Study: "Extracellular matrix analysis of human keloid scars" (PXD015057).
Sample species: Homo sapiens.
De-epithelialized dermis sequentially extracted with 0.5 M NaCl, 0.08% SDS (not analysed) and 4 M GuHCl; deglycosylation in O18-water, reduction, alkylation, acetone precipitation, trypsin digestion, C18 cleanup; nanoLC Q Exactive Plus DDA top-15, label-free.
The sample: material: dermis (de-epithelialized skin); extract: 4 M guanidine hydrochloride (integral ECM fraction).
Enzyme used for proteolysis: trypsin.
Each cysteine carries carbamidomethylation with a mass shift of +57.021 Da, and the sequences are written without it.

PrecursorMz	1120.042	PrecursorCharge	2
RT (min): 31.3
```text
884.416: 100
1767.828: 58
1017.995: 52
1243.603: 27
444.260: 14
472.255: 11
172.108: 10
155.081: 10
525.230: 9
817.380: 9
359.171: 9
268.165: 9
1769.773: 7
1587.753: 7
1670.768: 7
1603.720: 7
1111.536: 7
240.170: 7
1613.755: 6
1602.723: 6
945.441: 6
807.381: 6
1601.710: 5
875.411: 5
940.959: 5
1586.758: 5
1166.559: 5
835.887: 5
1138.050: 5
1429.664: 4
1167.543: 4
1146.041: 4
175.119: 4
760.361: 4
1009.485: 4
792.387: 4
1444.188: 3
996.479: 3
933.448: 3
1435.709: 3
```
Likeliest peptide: GFPGLPGPSGEP[Oxidation]GKQGPSGASGER
Confidence in the match: medium, 75%
Fragment assignments:
```text
884.416: 100 (y19(2+))
1767.828: 58 (y19)
1017.995: 52 (y22(2+))
1243.603: 27 (y13)
444.260: 14 (a5)
472.255: 11 (b5)
172.108: 10 (unknown)
155.081: 10 (int. PG)
525.230: 9 (int. PGPSGE)
817.380: 9 (y9)
359.171: 9 (b4)
268.165: 9 (int. PGL)
1769.773: 7 (unknown)
1587.753: 7 (unknown)
1670.768: 7 (y18)
1603.720: 7 (unknown)
1111.536: 7 (precursor-NH3(2+))
240.170: 7 (unknown)
1613.755: 6 (y17)
1602.723: 6 (unknown)
945.441: 6 (y10)
807.381: 6 (y17(2+))
1601.710: 5 (unknown)
875.411: 5 (y19-H2O(2+))
940.959: 5 (y20(2+))
1586.758: 5 (unknown)
1166.559: 5 (b13)
835.887: 5 (y18(2+))
1138.050: 5 (unknown)
1429.664: 4 (y15)
1167.543: 4 (unknown)
1146.041: 4 (unknown)
175.119: 4 (y1)
760.361: 4 (y8)
1009.485: 4 (y22-NH3(2+))
792.387: 4 (unknown)
1444.188: 3 (unknown)
996.479: 3 (b11)
933.448: 3 (unknown)
1435.709: 3 (unknown)
```